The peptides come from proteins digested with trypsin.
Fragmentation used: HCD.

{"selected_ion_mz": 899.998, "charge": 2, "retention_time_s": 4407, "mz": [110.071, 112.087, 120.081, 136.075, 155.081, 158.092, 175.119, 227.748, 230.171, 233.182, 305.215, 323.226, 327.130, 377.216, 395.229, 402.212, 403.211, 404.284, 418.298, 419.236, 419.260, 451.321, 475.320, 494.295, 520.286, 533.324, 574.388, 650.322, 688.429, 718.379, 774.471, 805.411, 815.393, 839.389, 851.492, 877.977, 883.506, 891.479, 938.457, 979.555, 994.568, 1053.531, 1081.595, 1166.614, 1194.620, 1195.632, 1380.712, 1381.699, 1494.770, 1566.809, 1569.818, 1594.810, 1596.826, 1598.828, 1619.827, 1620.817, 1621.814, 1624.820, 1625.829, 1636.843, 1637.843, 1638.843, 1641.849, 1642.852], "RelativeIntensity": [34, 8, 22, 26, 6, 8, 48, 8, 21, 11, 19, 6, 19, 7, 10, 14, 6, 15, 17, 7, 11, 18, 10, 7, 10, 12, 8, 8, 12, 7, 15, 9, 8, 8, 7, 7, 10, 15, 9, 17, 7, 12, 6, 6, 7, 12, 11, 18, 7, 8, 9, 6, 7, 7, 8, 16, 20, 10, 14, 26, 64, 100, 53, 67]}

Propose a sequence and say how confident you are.
[TMTpro]-NANNSFTIITPFR [0.90]

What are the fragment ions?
[(112.087, "immonium R-NH3"), (120.081, "immonium F"), (158.092, "y(1)-NH3"), (175.119, "y(1)"), (305.215, "tag ion"), (402.212, "y(3)-NH3"), (419.236, "y(3)"), (419.260, "b(1)"), (520.286, "y(4)"), (718.379, "b(4)"), (805.411, "b(5)"), (891.479, "parent-NH3++"), (994.568, "y(8)"), (1053.531, "b(7)"), (1081.595, "y(9)"), (1166.614, "b(8)"), (1195.632, "y(10)"), (1380.712, "y(12)")]

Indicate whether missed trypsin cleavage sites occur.
The peptide contains none.